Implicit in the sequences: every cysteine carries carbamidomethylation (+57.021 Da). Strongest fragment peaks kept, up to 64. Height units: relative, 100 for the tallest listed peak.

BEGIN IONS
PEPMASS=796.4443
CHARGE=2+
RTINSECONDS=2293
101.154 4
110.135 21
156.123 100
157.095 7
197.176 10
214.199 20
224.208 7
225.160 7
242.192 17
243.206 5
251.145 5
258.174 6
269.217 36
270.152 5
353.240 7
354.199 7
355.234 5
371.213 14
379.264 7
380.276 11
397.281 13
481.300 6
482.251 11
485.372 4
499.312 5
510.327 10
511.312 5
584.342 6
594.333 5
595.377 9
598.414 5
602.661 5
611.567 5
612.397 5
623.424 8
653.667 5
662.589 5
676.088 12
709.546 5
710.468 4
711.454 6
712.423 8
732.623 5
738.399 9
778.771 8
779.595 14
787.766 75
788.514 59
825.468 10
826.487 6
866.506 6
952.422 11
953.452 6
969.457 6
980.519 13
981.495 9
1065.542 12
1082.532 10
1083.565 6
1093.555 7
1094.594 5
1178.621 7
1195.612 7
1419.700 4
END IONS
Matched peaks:
1065.542: b9-NH3
1178.621: b10-NH3
866.506: y7
594.333: b5-H2O
Best candidate: QLEQLNKDIIQLH (confidence 60%)
Observed mass: 1590.874 Da

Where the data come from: The sample: run type: standard. The fragmentation method was HCD. The peptides are synthetic standards.